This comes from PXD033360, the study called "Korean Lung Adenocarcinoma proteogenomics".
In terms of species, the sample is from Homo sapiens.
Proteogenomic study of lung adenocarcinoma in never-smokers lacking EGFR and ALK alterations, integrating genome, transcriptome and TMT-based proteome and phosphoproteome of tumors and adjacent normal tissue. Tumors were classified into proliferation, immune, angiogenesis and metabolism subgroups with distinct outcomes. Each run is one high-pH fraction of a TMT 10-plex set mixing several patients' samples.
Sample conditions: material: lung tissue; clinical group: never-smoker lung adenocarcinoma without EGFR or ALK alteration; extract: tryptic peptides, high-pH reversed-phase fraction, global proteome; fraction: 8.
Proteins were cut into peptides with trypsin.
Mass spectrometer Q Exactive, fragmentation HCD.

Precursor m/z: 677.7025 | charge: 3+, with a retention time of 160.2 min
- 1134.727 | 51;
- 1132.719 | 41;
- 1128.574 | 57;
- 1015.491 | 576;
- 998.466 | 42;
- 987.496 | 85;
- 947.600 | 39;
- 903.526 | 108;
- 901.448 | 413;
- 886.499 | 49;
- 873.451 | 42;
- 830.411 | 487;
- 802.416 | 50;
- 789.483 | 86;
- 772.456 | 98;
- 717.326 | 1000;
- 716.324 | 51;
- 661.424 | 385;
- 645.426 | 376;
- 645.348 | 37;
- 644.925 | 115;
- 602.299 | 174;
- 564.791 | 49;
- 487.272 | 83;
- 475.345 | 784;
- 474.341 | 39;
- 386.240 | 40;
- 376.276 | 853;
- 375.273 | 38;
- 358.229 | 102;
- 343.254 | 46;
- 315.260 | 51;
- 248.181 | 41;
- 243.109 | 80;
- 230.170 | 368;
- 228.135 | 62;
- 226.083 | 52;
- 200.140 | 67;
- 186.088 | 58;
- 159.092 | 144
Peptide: (+229.16)-QEDDLANINQWVK(+229.16)
Certainty: 0.99
Other candidates: n/a
Modifications: a TMT 6/10/11-plex tag on the N-terminus and a TMT 6/10/11-plex tag on K13; Molecular formula: C84[13C]8H145N21[15N]2O28; Mass error: +0.9 ppm; Share of listed intensity explained: 85%; Precursor neutral mass: 2030.086 Da; Order not fixed by the main ion series: none
Fragment assignments: Imm-W at 159.092, internal AN at 186.088, internal NI-CO at 200.140, internal NI at 228.135, tag ion at 230.170, internal NQ at 243.109, b1+ at 358.229, y1+ at 376.276, y2+ at 475.345, b2+ at 487.272, b3+ at 602.299, y3+ at 661.424, b4+ at 717.326, y4-NH3+ at 772.456, y4+ at 789.483, a5+ at 802.416, b5+ at 830.411, a6+ at 873.451, y5-NH3+ at 886.499, b6+ at 901.448, y5+ at 903.526, a7+ at 987.496, b7-NH3+ at 998.466, b7+ at 1015.491, b8+ at 1128.574